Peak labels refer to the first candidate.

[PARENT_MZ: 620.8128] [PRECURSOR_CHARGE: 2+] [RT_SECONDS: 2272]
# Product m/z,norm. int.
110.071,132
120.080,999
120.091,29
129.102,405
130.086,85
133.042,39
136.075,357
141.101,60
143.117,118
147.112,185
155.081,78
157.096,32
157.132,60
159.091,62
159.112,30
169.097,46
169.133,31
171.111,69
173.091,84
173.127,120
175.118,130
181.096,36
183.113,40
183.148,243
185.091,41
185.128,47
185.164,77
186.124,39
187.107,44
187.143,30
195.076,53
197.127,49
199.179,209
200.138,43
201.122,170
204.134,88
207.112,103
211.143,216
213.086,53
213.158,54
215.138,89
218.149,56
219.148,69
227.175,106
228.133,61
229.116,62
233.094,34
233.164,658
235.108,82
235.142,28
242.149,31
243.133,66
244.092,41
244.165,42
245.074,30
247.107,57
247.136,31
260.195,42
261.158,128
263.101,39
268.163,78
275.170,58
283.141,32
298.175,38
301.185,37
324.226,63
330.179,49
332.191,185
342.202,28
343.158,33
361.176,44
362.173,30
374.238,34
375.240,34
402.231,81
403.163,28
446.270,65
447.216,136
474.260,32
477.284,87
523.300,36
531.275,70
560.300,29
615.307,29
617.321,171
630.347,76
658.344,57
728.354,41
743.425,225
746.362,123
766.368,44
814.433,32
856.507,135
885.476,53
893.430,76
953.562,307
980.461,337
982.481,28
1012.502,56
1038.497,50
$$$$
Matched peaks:
  147.11 y1
  204.13 y2
  275.17 y3
  332.19 y4
  447.22 y5
  560.30 y6
  617.32 y7
  746.36 y8
  893.43 y9
  980.46 y10
  261.16 b2
  129.10 y1-H2O
  130.09 y1-NH3
  186.12 y2-H2O
  187.11 y2-NH3
  728.35 y8-H2O
  330.18 b3-H2O
  233.16 a2
  244.09 int(DGA)
  343.16 int(GIDG)
  120.08 F immonium
Peptide call: FISFEGIDGAGK
Probability correct: 99%
Elemental formula: C57H85N13O18
Precursor neutral mass: 1239.611 Da
Probable second peptide in the scan: ATIPLLVETGPK (2+, m/z 619.87): b2 173.09, y2 244.17, y3 301.19, y4 402.23, y5 531.28, y7 743.43, y8 856.51, y9 953.56

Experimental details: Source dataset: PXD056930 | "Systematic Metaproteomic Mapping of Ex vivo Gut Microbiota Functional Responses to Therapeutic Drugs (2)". Experimental condition: organism: human gut metagenome; material: feces (ex vivo cultured gut microbiota). Proteins were proteolysed with trypsin. Acquired on Orbitrap Exploris 480 with HCD.